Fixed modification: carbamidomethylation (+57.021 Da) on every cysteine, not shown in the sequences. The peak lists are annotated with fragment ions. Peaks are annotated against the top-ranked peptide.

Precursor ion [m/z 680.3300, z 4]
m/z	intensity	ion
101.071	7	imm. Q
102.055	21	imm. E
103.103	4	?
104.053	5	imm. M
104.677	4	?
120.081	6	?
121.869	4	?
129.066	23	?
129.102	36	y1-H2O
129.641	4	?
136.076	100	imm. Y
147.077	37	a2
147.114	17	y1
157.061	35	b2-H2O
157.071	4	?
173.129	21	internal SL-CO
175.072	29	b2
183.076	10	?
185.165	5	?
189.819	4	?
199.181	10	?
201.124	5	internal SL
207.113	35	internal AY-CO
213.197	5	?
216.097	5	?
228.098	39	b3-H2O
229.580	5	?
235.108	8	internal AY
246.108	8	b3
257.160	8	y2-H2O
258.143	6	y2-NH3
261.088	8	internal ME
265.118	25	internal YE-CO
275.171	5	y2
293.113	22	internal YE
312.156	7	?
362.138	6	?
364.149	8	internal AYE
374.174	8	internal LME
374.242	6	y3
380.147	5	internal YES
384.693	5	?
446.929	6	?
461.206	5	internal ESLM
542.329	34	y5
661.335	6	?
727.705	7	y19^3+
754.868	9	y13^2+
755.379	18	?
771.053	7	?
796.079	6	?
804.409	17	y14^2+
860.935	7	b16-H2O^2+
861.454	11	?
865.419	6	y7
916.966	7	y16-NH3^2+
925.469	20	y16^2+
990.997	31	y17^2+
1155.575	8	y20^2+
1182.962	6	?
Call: SSAYESLMEIVKNSAKDCYPAVQK (prob. 90%)
PTMs: only the fixed ones; Chemical formula: C117H188N30O40S2; Theoretical neutral mass: 2717.3041 Da; Explained intensity: 79%; Backbone bonds with an ion: 13 of 23; Organism: Homo sapiens; Observed mass: 2717.291 Da; Order not shown by the fragments: S6-L7, E9-I10, K12-D17, C18-Y19, P20-A21

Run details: The sample is from Homo sapiens. Recorded for this sample: material: peripheral blood mononuclear cells; treatment: inflammatory stimulation plus dexamethasone; extract: nuclear proteins; method: Q Exactive LC-MS/MS. Protease for the digest: trypsin. Acquired with HCD fragmentation.